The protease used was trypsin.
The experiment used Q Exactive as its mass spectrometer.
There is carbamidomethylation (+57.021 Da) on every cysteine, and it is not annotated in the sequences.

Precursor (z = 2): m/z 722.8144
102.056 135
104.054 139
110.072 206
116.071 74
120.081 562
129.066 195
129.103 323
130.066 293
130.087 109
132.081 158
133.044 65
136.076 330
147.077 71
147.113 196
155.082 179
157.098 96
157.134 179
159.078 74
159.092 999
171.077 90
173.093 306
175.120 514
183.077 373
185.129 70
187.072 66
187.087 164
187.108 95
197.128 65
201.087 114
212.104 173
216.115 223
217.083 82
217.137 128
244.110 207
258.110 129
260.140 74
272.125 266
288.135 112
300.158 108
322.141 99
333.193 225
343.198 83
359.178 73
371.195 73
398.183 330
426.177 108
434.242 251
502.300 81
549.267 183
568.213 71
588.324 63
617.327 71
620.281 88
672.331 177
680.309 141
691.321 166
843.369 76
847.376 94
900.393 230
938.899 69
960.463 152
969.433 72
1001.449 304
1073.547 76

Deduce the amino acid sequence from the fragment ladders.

Charge 2+ and m/z 722.8144 put the neutral mass of the precursor at 1443.614 Da.

The y ions, taken from the C-terminus, build up from water plus a proton (19.018):
y1 147.113: +128.095 = K
y2 333.193: +186.080 = W
y3 434.242: +101.049 = T
y4 549.267: +115.025 = D
y5 680.309: +131.042 = M
y6 843.369: +163.060 = Y
y7 900.393: +57.024 = G
y8 1001.449: +101.056 = T
Between the last y ion and the whole peptide (MH+): 443.17 = an unread stretch

We read the b series from the N-terminus, starting from a proton (1.007):
b2 201.087: +200.080 = a mass that would fit A + E
b3 258.110: +57.023 = G

From b 258.110, y 1001.449 and the neutral mass: 186.07 = W

Reading, N- to C-terminus: <gap 200.080>GWTGYMDTWK (unresolved stretches are given as masses).

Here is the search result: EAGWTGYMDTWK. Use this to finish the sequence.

EA weighs 200.080, for the gap of 200.080.
The whole peptide comes to 1443.613 Da, against 1443.614 measured.

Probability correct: 99%
Interpreted peaks: 102.056 is a1; 104.054 is imm M; 129.103 is y1-H2O; 130.087 is y1-NH3; 136.076 is imm Y; 147.113 is y1; 159.092 is imm W; 173.093 is a2; 183.077 is b2-H2O; 201.087 is b2; 258.110 is b3; 322.141 is int(TGY); 333.193 is y2; 426.177 is b4-H2O; 434.242 is y3; 549.267 is y4; 680.309 is y5; 843.369 is y6; 900.393 is y7; 1001.449 is y8